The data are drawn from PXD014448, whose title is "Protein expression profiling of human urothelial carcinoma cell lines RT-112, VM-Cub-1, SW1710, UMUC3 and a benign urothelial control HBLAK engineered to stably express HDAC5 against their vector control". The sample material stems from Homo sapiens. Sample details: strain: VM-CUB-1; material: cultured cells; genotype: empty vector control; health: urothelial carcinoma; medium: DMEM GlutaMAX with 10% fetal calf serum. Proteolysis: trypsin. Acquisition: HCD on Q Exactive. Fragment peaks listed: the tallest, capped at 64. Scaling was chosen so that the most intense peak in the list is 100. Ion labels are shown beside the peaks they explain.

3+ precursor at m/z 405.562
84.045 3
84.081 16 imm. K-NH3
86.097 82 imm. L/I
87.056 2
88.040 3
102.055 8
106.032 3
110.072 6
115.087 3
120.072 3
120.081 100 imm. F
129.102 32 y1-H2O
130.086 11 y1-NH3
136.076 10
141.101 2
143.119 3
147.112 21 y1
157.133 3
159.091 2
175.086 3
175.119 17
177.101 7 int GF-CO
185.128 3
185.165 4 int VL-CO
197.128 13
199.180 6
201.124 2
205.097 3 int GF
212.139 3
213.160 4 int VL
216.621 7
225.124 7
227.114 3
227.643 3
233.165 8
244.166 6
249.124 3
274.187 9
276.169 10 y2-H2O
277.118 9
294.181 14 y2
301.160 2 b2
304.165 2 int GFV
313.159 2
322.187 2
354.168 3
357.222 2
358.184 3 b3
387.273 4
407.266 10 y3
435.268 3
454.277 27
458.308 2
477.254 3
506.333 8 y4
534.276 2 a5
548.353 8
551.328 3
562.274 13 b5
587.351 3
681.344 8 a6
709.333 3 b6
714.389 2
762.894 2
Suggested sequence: [+57.0215]-SRGFGFVLFK
Probability: 0.65
Not ruled out: none found
Observed mass: 1213.664 Da